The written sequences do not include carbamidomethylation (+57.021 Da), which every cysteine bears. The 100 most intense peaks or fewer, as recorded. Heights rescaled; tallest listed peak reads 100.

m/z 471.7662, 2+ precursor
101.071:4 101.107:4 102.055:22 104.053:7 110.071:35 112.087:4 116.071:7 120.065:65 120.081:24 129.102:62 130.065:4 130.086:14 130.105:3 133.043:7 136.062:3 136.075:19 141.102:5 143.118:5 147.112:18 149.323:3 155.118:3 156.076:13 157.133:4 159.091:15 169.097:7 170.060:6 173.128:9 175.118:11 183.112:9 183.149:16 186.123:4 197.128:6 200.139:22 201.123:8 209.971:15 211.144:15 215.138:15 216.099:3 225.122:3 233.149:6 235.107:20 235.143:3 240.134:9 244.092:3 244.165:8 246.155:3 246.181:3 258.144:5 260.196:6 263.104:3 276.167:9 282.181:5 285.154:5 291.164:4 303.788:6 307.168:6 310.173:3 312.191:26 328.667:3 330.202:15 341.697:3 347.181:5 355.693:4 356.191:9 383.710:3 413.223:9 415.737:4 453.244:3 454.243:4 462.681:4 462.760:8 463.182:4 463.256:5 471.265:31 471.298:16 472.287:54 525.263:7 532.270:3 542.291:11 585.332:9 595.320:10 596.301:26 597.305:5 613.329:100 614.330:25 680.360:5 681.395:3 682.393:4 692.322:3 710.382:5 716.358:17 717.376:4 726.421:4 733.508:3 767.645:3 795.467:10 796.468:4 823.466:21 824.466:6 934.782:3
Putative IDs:
1. KELGNAPLT, near certain, 98%
Modifications: none | Molecular formula: C41H71N11O14 | Precursor mass error: -0.4 ppm | Share of listed intensity explained: 41% | Bond coverage: 5 of 8 | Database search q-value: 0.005 | Specificity: one end was not made by the enzyme | Residues the ladder does not order: K1-E2, L3-N5
Fragment matches:
613.329 b(6)
120.065 y(1)
312.191 y(3)-H2O
596.301 b(6)-NH3
614.330 b(6) isotope
102.055 y(1)-H2O
823.466 b(8)
215.138 y(2)-H2O
330.202 y(3)
542.291 b(5)
595.320 b(6)-H2O
795.467 a(8)
356.191 int(LGNA)
585.332 a(6)
240.134 b(2)-H2O
462.760 parent-H2O^2
525.263 b(5)-NH3
307.168 b(6)^2
233.149 y(2)
824.466 b(8) isotope
463.256 parent-NH3^2
258.144 b(2)
282.181 int(APL)
597.305 b(6)-NH3 isotope
347.181 b(7)-NH3^2
710.382 b(7)
285.154 int(LGN)
796.468 a(8) isotope
355.693 b(7)^2
101.107 a(1)

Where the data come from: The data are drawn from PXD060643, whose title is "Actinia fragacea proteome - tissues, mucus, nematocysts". The specimen is from Actinia fragacea. Recorded for this sample: extract: SDT buffer protein extract, trypsin digest. Cleavage enzyme: trypsin. Setup: Q Exactive HF, HCD.